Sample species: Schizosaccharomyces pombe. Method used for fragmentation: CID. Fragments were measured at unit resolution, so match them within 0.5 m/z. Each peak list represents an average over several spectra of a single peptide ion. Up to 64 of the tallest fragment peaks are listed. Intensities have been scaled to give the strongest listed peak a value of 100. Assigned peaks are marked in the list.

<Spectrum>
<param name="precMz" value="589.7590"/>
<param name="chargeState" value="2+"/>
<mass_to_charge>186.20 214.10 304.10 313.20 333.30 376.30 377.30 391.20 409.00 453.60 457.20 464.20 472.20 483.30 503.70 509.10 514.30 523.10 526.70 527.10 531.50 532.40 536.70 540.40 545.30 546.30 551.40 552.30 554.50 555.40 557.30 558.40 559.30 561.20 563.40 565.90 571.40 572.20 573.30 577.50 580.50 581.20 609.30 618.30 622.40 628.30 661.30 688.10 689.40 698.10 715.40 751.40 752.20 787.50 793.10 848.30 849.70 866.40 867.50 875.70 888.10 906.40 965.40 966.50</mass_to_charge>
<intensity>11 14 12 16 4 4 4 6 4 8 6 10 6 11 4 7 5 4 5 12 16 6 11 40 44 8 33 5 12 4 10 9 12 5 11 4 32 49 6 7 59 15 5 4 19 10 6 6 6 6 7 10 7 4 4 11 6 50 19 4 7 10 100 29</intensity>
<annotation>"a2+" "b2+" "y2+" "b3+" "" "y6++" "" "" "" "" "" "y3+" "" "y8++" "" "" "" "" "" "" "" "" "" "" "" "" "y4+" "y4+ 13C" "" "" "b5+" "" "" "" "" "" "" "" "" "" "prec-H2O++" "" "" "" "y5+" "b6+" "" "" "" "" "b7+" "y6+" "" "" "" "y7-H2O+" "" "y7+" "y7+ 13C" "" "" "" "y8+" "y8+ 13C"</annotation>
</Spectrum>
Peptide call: NVVDEASC(cam)ER
Match probability: 99%
Mods: carbamidomethylation on C8
Theoretical neutral mass: 1177.5034 Da
Cleavages seen: 7 of 9
Order taken from the database: N1-V2, E9-R10